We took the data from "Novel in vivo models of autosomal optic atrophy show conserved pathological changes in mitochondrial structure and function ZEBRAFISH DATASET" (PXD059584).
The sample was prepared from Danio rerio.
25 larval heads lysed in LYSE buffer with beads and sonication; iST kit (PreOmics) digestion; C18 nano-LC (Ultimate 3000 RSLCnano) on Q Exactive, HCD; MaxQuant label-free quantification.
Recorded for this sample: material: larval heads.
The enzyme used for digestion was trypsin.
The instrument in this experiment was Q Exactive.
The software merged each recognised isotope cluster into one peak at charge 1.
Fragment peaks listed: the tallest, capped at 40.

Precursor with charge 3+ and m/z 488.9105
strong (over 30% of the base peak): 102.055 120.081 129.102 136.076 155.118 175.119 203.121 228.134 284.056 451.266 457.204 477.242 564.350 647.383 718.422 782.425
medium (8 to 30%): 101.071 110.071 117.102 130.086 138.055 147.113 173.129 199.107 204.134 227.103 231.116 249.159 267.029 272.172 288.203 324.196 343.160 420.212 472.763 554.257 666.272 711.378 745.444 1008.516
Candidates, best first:
#1 VQDNPEAM(ox)IYLR | 0.99
PTMs: oxidation on M8
Chemical formula: C63H101N17O21S
Calculated mass: 1463.7079 Da
Matched intensity: 54%
Backbone bonds with an ion: 9 of 11
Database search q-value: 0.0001
Protein: Apolipoprotein Bb, tandem duplicate 1 isoform X1 (apobb.1, A0A8M2B7H0)
Location: 737-748
Species: Danio rerio
Order not shown by the fragments: V1-Q2, A7-M8
Ion assignments:
175.119 y1
288.203 y2
451.266 y3
564.350 y4
782.425 y6
1008.516 y8
228.134 b2
343.160 b3
457.204 b4
554.257 b5
647.383 y5-CH4SO
718.422 y6-CH4SO
666.272 b6-NH3
101.071 imm Q
102.055 imm E
136.076 imm Y